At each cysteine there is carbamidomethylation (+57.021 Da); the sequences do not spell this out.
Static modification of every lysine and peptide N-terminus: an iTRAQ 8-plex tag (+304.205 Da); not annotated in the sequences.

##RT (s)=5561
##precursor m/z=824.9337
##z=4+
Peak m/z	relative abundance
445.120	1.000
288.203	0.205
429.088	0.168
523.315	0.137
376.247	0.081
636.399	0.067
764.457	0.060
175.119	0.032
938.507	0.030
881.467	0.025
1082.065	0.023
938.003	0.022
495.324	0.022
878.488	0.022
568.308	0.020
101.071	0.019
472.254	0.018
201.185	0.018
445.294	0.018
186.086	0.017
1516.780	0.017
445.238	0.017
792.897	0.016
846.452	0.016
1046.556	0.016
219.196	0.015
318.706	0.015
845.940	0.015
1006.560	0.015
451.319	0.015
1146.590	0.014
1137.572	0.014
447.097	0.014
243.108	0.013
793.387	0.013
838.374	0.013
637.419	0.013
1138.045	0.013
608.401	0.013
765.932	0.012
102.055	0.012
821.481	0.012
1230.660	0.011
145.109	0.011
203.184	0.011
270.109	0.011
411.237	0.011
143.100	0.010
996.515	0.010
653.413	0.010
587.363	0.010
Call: AFLQGGQEATDIALLLRDLETSCSDIR (99%)
Mods: only the fixed ones; Theoretical neutral mass: 3295.7025 Da; Error: +1.0 ppm; Share of listed intensity explained: 36%; Cleavages seen: 13 of 26; Observed mass: 3295.706 Da
Ion assignments: 175.119 y1, 288.203 y2, 838.374 y7, 845.940 y14++, 881.467 y15++, 938.003 y16++, 376.247 b1, 523.315 b2, 636.399 b3, 764.457 b4, 821.481 b5, 878.488 b6, 1006.560 b7, 472.254 y4-H2O, 1137.572 y20-NH3++, 495.324 a2, 608.401 a3, 243.108 internal QGG, 101.071 immonium Q, 102.055 immonium E, 846.452 y14++ isotope, 938.507 y16++ isotope

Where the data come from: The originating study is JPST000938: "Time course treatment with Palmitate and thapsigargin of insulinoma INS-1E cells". The sample is from Rattus rattus. The sample: material: INS-1E insulinoma cells; strain: INS-1E. The peptides result from digestion with trypsin. These are HCD spectra acquired on LTQ Orbitrap Velos.